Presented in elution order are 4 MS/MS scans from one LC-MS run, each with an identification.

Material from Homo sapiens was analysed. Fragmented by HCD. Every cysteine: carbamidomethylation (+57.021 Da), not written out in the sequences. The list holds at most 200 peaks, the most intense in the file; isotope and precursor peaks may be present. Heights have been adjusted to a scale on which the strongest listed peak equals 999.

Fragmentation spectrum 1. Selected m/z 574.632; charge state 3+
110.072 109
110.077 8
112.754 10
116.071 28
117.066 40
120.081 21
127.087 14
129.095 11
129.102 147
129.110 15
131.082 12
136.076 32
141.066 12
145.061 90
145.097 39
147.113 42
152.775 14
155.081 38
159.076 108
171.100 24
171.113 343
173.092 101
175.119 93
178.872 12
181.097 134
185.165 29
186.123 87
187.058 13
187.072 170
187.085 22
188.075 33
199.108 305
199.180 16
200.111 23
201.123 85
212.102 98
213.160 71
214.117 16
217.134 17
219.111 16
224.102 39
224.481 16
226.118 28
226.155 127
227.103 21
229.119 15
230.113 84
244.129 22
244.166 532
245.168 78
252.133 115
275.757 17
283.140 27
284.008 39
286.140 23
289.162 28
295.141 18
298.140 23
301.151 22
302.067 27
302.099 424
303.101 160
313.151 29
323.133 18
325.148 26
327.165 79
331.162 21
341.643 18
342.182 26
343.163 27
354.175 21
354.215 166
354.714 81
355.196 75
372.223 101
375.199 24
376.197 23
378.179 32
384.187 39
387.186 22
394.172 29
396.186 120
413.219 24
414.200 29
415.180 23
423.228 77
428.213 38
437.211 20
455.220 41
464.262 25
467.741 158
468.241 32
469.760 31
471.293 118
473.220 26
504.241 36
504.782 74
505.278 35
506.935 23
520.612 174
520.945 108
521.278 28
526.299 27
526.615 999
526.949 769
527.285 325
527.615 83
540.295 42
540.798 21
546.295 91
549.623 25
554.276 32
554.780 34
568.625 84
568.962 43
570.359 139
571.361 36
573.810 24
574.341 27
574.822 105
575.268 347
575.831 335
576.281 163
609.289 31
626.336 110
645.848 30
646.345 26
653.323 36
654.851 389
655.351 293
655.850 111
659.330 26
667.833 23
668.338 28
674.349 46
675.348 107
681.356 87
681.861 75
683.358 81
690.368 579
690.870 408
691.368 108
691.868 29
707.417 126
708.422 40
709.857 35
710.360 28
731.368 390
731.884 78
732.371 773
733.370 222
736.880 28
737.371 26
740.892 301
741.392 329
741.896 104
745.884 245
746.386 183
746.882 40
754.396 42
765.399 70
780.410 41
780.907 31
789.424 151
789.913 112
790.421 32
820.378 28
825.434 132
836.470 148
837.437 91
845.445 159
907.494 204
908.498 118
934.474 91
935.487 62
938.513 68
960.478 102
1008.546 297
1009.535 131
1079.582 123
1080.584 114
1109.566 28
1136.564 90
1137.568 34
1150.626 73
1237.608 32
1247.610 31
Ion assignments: {"147.113": "y1", "244.166": "y2", "372.223": "y3", "471.293": "y4", "570.359": "y5", "707.417": "y6", "354.215": "y6^2+", "836.470": "y7", "907.494": "y8", "1008.546": "y9", "504.782": "y9^2+", "1079.582": "y10", "540.295": "y10^2+", "1150.626": "y11", "626.336": "y12^2+", "654.851": "y13^2+", "690.368": "y14^2+", "740.892": "y15^2+", "789.424": "y16^2+", "526.615": "y16^3+", "145.061": "b2", "343.163": "b4", "414.200": "b5", "129.102": "y1-H2O", "226.155": "y2-H2O", "355.196": "y3-NH3", "645.848": "y13-H2O^2+", "681.356": "y14-H2O^2+", "731.884": "y15-H2O^2+", "732.371": "y15-NH3^2+", "780.410": "y16-H2O^2+", "224.102": "b3-H2O", "325.148": "b4-H2O", "396.186": "b5-H2O", "117.066": "a2", "214.117": "a3", "568.625": "p-H2O^3+", "131.082": "internal GT-CO", "141.066": "internal GT-H2O", "145.097": "internal TA-CO", "155.081": "internal TA-H2O", "159.076": "internal GT", "171.113": "internal PT-CO", "173.092": "internal TA", "181.097": "internal PT-H2O", "199.108": "internal PT", "212.102": "internal TAG-H2O", "226.118": "internal QP", "230.113": "internal TAG", "244.129": "internal TAA", "286.140": "internal SPT", "301.151": "internal AGTA", "327.165": "internal PTAG", "331.162": "internal TAGT", "428.213": "internal PTAGT", "437.211": "internal AEHV", "464.262": "internal HVVQ", "110.072": "immonium H", "200.111": "internal PT M+1", "245.168": "y2 M+1", "354.714": "y6^2+ M+1", "526.949": "y16^3+ M+1", "527.285": "y16^3+ M+2", "527.615": "y16^3+ M+3", "540.798": "y10^2+ M+1", "568.962": "p-H2O^3+ M+1", "571.361": "y5 M+1", "646.345": "y13-H2O^2+ M+1", "655.351": "y13^2+ M+1", "655.850": "y13^2+ M+2", "681.861": "y14-H2O^2+ M+1", "690.870": "y14^2+ M+1", "691.368": "y14^2+ M+2", "691.868": "y14^2+ M+3", "708.422": "y6 M+1", "741.392": "y15^2+ M+1", "741.896": "y15^2+ M+2", "780.907": "y16-H2O^2+ M+1", "908.498": "y8 M+1", "1080.584": "y10 M+1"}
Best candidate: GSPTAGTAATAEHVVQPK - 99%
Modified residues: none | Molecular formula: C73H120N22O26 | Neutral mass: 1720.874 Da

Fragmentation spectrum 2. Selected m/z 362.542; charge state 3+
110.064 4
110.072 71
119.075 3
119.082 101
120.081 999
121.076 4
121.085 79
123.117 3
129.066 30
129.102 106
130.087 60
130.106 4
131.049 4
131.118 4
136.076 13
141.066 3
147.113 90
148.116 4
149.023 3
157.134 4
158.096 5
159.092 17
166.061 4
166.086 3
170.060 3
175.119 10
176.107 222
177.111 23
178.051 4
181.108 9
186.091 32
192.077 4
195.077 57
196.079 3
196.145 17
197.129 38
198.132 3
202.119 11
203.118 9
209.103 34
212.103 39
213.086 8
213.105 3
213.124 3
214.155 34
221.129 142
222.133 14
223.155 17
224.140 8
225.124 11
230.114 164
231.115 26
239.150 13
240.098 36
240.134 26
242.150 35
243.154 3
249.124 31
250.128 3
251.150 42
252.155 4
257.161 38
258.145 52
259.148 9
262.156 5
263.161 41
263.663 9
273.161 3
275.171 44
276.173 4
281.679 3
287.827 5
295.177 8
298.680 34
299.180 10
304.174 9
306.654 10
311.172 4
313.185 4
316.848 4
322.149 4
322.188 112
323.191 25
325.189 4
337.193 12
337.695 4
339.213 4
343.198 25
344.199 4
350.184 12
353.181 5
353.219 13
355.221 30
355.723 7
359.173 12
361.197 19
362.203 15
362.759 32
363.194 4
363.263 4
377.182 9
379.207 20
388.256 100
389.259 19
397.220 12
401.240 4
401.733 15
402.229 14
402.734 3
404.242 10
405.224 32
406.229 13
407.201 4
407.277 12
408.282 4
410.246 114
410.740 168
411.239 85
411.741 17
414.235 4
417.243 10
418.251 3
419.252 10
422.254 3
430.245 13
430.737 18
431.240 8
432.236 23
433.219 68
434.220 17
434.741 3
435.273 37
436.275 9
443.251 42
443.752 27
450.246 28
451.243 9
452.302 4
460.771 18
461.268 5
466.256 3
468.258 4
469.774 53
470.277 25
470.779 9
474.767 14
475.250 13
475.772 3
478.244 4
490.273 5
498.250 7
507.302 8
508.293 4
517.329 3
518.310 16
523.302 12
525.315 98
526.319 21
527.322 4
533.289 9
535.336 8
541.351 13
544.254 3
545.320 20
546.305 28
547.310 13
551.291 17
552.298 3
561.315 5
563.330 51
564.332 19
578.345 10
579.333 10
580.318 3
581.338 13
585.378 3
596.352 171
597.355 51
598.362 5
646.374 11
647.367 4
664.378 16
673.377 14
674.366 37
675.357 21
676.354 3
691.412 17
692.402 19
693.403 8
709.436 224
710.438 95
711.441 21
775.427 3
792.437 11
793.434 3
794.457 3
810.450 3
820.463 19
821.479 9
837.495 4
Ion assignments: {"147.113": "y1", "275.171": "y2", "388.256": "y3", "525.315": "y4", "263.161": "y4^2+", "596.352": "y5", "298.680": "y5^2+", "709.436": "y6", "355.221": "y6^2+", "837.495": "y7", "419.252": "y7^2+", "469.774": "y8^2+", "249.124": "b2", "377.182": "b3", "129.102": "y1-H2O", "130.087": "y1-NH3", "257.161": "y2-H2O", "258.145": "y2-NH3", "507.302": "y4-H2O", "508.293": "y4-NH3", "820.463": "y7-NH3", "410.740": "y7-NH3^2+", "460.771": "y8-H2O^2+", "359.173": "b3-H2O", "397.220": "b7-H2O^2+", "221.129": "a2", "181.108": "internal AH-CO", "202.119": "internal TQ-CO", "209.103": "internal AH", "212.103": "internal TQ-H2O", "214.155": "internal QL-CO", "223.155": "internal HL-CO", "230.114": "internal TQ", "242.150": "internal QL", "251.150": "internal HL", "313.185": "internal QLA", "322.188": "internal LAH", "325.189": "internal TQL-H2O", "343.198": "internal TQL", "379.207": "internal HLQ", "414.235": "internal TQLA", "435.273": "internal LAHL", "450.246": "internal QLAH", "110.072": "immonium H", "120.081": "immonium F", "121.085": "immonium F M+1", "130.106": "y1-H2O M+1", "148.116": "y1 M+1", "213.105": "internal TQ-H2O M+1", "222.133": "a2 M+1", "231.115": "internal TQ M+1", "243.154": "internal QL M+1", "250.128": "b2 M+1", "252.155": "internal HL M+1", "259.148": "y2-NH3 M+1", "263.663": "y4^2+ M+1", "276.173": "y2 M+1", "299.180": "y5^2+ M+1", "323.191": "internal LAH M+1", "344.199": "internal TQL M+1", "355.723": "y6^2+ M+1", "389.259": "y3 M+1", "411.239": "y7-NH3^2+ M+1", "411.741": "y7-NH3^2+ M+2", "436.275": "internal LAHL M+1", "461.268": "y8-H2O^2+ M+1", "470.277": "y8^2+ M+1", "470.779": "y8^2+ M+2", "526.319": "y4 M+1", "527.322": "y4 M+2", "597.355": "y5 M+1", "598.362": "y5 M+2", "710.438": "y6 M+1", "711.441": "y6 M+2"}
Best candidate: FTQLAHLQK - 99%
Modified residues: none | Molecular formula: C50H80N14O13 | Neutral mass: 1084.604 Da

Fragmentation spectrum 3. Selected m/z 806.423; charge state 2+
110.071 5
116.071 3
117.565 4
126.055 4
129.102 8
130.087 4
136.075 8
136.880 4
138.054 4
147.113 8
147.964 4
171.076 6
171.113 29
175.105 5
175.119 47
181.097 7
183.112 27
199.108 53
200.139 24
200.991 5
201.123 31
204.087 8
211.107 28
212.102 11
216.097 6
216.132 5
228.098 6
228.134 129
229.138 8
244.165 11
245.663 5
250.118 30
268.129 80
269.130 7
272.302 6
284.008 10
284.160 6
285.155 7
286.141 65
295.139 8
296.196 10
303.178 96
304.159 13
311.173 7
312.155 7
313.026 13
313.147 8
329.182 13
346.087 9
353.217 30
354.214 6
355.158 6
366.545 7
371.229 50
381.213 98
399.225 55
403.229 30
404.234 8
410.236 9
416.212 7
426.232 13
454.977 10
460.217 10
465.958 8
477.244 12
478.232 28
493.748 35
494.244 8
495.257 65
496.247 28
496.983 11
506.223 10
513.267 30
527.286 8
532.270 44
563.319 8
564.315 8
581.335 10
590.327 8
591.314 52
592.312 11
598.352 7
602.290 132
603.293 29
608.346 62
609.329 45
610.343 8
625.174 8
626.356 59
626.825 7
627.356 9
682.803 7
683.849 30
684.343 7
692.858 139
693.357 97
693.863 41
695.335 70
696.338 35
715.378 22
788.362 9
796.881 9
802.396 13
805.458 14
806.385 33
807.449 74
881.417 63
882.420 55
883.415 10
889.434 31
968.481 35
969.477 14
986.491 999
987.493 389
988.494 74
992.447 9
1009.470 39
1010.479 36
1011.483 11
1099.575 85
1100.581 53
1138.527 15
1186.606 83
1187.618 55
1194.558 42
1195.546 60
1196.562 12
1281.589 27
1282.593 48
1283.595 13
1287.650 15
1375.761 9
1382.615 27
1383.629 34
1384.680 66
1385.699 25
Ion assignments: {"175.119": "y1", "303.178": "y3", "602.290": "y6", "715.378": "y7", "889.434": "y9", "986.491": "y10", "493.748": "y10^2+", "1099.575": "y11", "1186.606": "y12", "1287.650": "y13", "692.858": "y14^2+", "228.134": "b2", "426.232": "b4", "513.267": "b5", "626.356": "b6", "968.481": "y10-H2O", "683.849": "y14-H2O^2+", "211.107": "b2-NH3", "495.257": "b5-H2O", "496.247": "b5-NH3", "608.346": "b6-H2O", "609.329": "b6-NH3", "200.139": "a2", "598.352": "a6", "171.113": "internal PT-CO", "181.097": "internal PT-H2O", "183.112": "internal SL-H2O", "199.108": "internal PT", "201.123": "internal SL", "212.102": "internal NP", "268.129": "internal PTS-H2O", "286.141": "internal PTS", "399.225": "internal PTSL", "229.138": "b2 M+1", "269.130": "internal PTS-H2O M+1", "603.293": "y6 M+1", "627.356": "b6 M+1", "693.357": "y14^2+ M+1", "693.863": "y14^2+ M+2", "969.477": "y10-H2O M+1", "987.493": "y10 M+1", "988.494": "y10 M+2", "1100.581": "y11 M+1", "1187.618": "y12 M+1"}
Best candidate: LNPTSLPSSLPSDGAR - 99%
Modified residues: none | Molecular formula: C68H114N20O25 | Neutral mass: 1610.831 Da

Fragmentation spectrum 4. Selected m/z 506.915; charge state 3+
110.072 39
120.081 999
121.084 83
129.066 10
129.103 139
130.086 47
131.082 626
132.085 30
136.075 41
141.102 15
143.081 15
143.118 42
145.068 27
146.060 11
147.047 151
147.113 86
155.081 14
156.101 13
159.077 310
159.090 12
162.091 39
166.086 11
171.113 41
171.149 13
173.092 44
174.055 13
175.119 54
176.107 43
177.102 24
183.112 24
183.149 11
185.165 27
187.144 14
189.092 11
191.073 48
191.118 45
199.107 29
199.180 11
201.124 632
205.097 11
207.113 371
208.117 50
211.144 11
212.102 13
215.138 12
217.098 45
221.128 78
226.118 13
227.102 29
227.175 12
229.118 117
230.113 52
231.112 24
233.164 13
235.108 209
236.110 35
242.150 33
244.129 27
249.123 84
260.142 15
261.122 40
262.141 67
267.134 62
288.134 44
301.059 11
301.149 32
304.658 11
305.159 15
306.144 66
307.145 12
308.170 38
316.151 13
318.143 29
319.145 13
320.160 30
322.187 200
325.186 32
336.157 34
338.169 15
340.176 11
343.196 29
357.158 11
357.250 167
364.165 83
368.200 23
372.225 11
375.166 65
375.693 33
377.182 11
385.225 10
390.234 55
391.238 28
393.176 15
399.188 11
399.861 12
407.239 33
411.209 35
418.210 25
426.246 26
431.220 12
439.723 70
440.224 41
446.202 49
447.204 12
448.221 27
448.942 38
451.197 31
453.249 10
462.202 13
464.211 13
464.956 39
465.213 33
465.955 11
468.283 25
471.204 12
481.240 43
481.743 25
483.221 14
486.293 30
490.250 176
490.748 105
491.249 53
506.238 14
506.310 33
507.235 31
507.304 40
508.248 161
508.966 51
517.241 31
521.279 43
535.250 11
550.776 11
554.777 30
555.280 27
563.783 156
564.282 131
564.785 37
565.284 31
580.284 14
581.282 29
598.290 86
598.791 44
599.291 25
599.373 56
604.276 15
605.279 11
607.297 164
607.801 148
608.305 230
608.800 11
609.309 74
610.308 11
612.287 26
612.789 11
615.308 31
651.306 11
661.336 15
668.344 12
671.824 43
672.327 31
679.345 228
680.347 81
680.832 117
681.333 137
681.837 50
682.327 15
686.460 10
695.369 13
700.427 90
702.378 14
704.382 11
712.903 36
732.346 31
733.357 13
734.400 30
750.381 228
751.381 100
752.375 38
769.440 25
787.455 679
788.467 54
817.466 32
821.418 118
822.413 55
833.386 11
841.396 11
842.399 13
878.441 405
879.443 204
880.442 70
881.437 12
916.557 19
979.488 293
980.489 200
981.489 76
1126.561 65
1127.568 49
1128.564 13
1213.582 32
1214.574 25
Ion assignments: {"147.113": "y1", "262.141": "y2", "390.234": "y3", "521.279": "y4", "608.305": "y5", "304.658": "y5^2+", "679.345": "y6", "340.176": "y6^2+", "750.381": "y7", "375.693": "y7^2+", "821.418": "y8", "411.209": "y8^2+", "878.441": "y9", "439.723": "y9^2+", "979.488": "y10", "490.250": "y10^2+", "1126.561": "y11", "563.783": "y11^2+", "1213.582": "y12", "607.297": "y12^2+", "680.832": "y13^2+", "159.077": "b2", "306.144": "b3", "393.176": "b4", "129.103": "y1-H2O", "130.086": "y1-NH3", "244.129": "y2-H2O", "372.225": "y3-H2O", "661.336": "y6-H2O", "481.240": "y10-H2O^2+", "554.777": "y11-H2O^2+", "598.290": "y12-H2O^2+", "671.824": "y13-H2O^2+", "288.134": "b3-H2O", "375.166": "b4-H2O", "131.082": "a2", "129.066": "internal GA", "143.081": "internal AA", "207.113": "internal FS-CO", "212.102": "internal TGA-H2O", "217.098": "internal FS-H2O", "221.128": "internal FT-CO", "230.113": "internal TGA", "231.112": "internal FT-H2O", "235.108": "internal FS", "249.123": "internal FT", "260.142": "internal MK", "301.149": "internal TGAA", "318.143": "internal SFT-H2O", "336.157": "internal SFT", "377.182": "internal FTGA", "418.210": "internal ASMK", "462.202": "internal SMKD", "483.221": "internal FSFT", "120.081": "immonium F", "121.084": "immonium F M+1", "132.085": "a2 M+1", "208.117": "internal FS-CO M+1", "236.110": "internal FS M+1", "307.145": "b3 M+1", "319.145": "internal SFT-H2O M+1", "391.238": "y3 M+1", "440.224": "y9^2+ M+1", "481.743": "y10-H2O^2+ M+1", "490.748": "y10^2+ M+1", "491.249": "y10^2+ M+2", "555.280": "y11-H2O^2+ M+1", "564.282": "y11^2+ M+1", "564.785": "y11^2+ M+2", "565.284": "y11^2+ M+3", "598.791": "y12-H2O^2+ M+1", "599.291": "y12-H2O^2+ M+2", "607.801": "y12^2+ M+1", "609.309": "y5 M+1", "610.308": "y5 M+2", "672.327": "y13-H2O^2+ M+1", "680.347": "y6 M+1", "681.333": "y13^2+ M+1", "681.837": "y13^2+ M+2", "751.381": "y7 M+1", "879.443": "y9 M+1", "880.442": "y9 M+2", "980.489": "y10 M+1", "981.489": "y10 M+2", "1127.568": "y11 M+1", "1128.564": "y11 M+2"}
Best candidate: SAFSFTGAAASMKDK - 99%
Modified residues: none | Molecular formula: C66H103N17O22S | Neutral mass: 1517.723 Da